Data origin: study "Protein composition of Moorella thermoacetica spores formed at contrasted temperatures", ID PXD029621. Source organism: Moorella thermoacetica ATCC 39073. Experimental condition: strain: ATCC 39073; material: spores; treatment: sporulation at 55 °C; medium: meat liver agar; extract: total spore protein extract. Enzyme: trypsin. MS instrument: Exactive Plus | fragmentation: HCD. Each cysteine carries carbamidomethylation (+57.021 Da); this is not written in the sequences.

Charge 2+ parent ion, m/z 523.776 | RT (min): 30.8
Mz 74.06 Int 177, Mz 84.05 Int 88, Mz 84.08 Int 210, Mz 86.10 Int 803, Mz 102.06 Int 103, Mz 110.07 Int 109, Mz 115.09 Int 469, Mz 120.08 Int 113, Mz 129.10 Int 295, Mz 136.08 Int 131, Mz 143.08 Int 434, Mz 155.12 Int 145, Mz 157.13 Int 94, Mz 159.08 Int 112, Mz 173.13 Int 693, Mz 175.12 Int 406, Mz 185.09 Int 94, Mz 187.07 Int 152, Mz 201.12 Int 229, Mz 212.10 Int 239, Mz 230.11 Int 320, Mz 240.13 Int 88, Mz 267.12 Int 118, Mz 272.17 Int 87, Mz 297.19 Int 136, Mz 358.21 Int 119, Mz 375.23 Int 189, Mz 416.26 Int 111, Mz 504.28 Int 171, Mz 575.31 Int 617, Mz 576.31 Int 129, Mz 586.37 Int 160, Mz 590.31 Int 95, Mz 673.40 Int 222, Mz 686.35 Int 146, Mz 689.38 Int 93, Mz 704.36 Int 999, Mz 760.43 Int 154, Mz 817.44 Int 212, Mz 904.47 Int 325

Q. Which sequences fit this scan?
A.
1. AASIEAESLR: 0.99

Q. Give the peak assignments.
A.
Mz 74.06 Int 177 [?], Mz 84.05 Int 88 [imm(E-H2O)], Mz 84.08 Int 210 [?], Mz 86.10 Int 803 [imm(L/I)], Mz 102.06 Int 103 [imm(E)], Mz 110.07 Int 109 [?], Mz 115.09 Int 469 [a2], Mz 120.08 Int 113 [?], Mz 129.10 Int 295 [?], Mz 136.08 Int 131 [?], Mz 143.08 Int 434 [b2], Mz 155.12 Int 145 [?], Mz 157.13 Int 94 [?], Mz 159.08 Int 112 [internal AS], Mz 173.13 Int 693 [internal SI-CO], Mz 175.12 Int 406 [y1], Mz 185.09 Int 94 [?], Mz 187.07 Int 152 [?], Mz 201.12 Int 229 [internal SI], Mz 212.10 Int 239 [b3-H2O], Mz 230.11 Int 320 [b3], Mz 240.13 Int 88 [?], Mz 267.12 Int 118 [?], Mz 272.17 Int 87 [?], Mz 297.19 Int 136 [?], Mz 358.21 Int 119 [y3-NH3], Mz 375.23 Int 189 [y3], Mz 416.26 Int 111 [?], Mz 504.28 Int 171 [y4], Mz 575.31 Int 617 [y5], Mz 576.31 Int 129 [?], Mz 586.37 Int 160 [?], Mz 590.31 Int 95 [?], Mz 673.40 Int 222 [?], Mz 686.35 Int 146 [y6-H2O], Mz 689.38 Int 93 [?], Mz 704.36 Int 999 [y6], Mz 760.43 Int 154 [?], Mz 817.44 Int 212 [y7], Mz 904.47 Int 325 [y8]

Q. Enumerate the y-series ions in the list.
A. y1, y3, y4, y5, y6, y7 and y8.